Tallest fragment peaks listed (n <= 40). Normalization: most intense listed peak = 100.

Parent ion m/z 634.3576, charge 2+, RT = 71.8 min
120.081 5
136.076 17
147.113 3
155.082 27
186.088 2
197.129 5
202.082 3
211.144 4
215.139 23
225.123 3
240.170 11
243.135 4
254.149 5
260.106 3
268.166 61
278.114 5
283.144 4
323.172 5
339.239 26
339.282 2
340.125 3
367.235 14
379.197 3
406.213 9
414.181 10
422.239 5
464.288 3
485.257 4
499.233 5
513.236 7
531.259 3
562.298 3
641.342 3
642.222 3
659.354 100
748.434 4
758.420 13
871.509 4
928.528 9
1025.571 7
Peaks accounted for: y1 = 147.113, PG internal = 155.082, VP internal = 197.129, LP internal = 211.144, a2 = 215.139, b2-H2O = 225.123, b2 = 243.135, VPG internal = 254.149, VC(cam) internal = 260.106, LPG internal = 268.166, PGLV internal = 367.235, b4-H2O = 379.197, y3 = 406.213, PGVC(cam) internal = 414.181, PGLVP internal = 464.288, y5 = 562.298, y6 = 659.354, y7 = 758.420, y8 = 871.509, y9 = 928.528, y10 = 1025.571
Peptide: ELPGLVPGVC(cam)VK [99%]
Chemical formula: C57H98N14O16S | Share of listed intensity explained: 73% | Precursor neutral mass: 1266.701 Da | Stretches of unproven order: E1-L2, G8-V9, C10-V11

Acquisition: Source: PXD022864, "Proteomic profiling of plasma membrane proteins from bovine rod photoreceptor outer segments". The study covers Bos taurus and Mus musculus. Recorded for this sample: material: retina serial section; section number: 4. Protease: trypsin. Spectra from Q Exactive HF, fragmentation method HCD.